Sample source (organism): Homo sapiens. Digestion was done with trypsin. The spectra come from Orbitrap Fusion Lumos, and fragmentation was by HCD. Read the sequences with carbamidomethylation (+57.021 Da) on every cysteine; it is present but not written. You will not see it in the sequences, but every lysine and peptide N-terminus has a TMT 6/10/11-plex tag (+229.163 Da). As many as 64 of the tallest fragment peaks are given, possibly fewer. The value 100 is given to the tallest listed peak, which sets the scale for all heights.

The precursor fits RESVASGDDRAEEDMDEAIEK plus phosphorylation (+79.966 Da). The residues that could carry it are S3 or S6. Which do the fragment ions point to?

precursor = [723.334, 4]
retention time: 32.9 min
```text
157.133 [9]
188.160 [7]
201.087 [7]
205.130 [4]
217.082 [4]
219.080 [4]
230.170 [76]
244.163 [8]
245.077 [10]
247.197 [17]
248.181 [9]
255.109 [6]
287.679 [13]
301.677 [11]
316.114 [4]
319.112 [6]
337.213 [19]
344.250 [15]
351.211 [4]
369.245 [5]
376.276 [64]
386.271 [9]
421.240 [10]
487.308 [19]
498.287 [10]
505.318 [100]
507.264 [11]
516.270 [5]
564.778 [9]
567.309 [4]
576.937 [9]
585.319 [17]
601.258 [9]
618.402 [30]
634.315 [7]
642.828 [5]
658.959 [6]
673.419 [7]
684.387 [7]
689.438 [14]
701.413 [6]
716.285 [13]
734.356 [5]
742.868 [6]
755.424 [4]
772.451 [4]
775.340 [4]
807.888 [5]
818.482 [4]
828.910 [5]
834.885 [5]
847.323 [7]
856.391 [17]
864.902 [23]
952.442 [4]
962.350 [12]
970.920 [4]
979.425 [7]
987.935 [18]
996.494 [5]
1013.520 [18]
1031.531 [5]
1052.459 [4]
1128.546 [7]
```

The modification resides on S6; written in full, RESVAS[Phospho]GDDRAEEDMDEAIEK. What is seen for b3²⁺ at 301.677, b4²⁺ at 351.211 and b4 at 701.413 fits S6 and does not fit S3.

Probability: 99%
Fragment ions: y2 505.318 | cleaved tag 230.170 | y1 376.276 | y3 618.402 | b14-H3PO4²⁺ 864.902 | y2-H2O 487.308 | b8-H3PO4 1013.520 | b16-H3PO4²⁺ 987.935 | b3-NH3 585.319 | y4 689.438 | b3²⁺ 301.677 | b8-H3PO4²⁺ 507.264 | b2-NH3 498.287 | b6-H3PO4²⁺ 421.240 | internal-ED 245.077 | b9-H3PO4²⁺ 564.778 | b1 386.271 | b4-NH3 684.387 | b9-H3PO4 1128.546 | internal-AE 201.087 | a4 673.419 | b4 701.413 | b12-H3PO4²⁺ 742.868 | b10-H3PO4²⁺ 642.828 | y5 818.482 | internal-ES 217.082 | b4²⁺ 351.211 | b5 772.451 | internal-DEA 316.114 | b17-H3PO4²⁺ 1052.459 | b5-NH3 755.424